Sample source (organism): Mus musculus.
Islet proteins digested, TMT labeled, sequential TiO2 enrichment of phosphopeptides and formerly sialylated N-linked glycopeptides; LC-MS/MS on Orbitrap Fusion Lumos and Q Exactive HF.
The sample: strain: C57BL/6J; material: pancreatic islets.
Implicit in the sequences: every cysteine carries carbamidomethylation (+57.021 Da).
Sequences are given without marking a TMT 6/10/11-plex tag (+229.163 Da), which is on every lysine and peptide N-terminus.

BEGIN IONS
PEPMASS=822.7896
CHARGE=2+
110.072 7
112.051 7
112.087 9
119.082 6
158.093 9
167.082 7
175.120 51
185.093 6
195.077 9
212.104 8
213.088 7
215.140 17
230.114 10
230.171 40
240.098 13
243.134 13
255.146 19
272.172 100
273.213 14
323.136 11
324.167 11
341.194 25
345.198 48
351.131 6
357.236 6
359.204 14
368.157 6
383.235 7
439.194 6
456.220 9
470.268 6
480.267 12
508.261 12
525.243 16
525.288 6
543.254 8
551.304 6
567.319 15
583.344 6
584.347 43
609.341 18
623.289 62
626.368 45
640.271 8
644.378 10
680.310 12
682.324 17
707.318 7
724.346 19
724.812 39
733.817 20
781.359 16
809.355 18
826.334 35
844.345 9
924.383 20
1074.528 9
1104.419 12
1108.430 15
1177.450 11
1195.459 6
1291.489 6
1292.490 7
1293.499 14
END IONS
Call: DYDGEDS(+79.97)DS(+79.97)PR
Estimated confidence: 0.99
Modifications: phosphorylation on S7 and phosphorylation on S9
Monoisotopic mass: 1643.5592 Da
Precursor error: +3.3 ppm
Taxon: Mus musculus
Neutral mass: 1643.565 Da
Fragment ions: Imm-R-NH3 at 112.087, y1-NH3 at 158.093, y1 at 175.120, whole tag at 230.171, y2-NH3 at 255.146, y2 at 272.172, y3-H3PO4 at 341.194, b1 at 345.198, y4-H3PO4 at 456.220, a2 at 480.267, b2 at 508.261, b3 at 623.289, b4 at 680.310, a5 at 781.359, b5 at 809.355, b6 at 924.383, b8-H3PO4 at 1108.430